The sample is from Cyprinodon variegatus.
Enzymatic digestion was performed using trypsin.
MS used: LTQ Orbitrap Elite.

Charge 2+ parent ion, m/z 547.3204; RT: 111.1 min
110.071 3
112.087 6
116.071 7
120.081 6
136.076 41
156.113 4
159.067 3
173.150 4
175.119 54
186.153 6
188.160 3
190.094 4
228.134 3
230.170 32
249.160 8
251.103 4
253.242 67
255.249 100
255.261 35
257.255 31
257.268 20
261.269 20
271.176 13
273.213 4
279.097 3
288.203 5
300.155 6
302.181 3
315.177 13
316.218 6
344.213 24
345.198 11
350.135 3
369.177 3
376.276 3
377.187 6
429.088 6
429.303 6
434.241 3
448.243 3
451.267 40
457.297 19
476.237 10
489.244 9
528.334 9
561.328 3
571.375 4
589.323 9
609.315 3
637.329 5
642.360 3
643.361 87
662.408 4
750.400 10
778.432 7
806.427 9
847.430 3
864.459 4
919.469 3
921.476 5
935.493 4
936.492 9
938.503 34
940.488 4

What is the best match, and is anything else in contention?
{"[TMT6plex]-NLADYLR": "good"}

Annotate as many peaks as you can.
112.087 -> imm R-NH3, 136.076 -> imm Y, 175.119 -> y1, 230.170 -> intact tag, 271.176 -> y2-NH3, 288.203 -> y2, 300.155 -> int LAD, 316.218 -> a1, 344.213 -> b1, 350.135 -> int ADY, 429.303 -> a2, 434.241 -> y3-NH3, 451.267 -> y3, 457.297 -> b2, 528.334 -> b3, 637.329 -> y5, 643.361 -> b4, 778.432 -> a5, 806.427 -> b5

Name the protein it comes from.
Proteasome subunit beta (A0A3Q2D826), residues 87 to 93.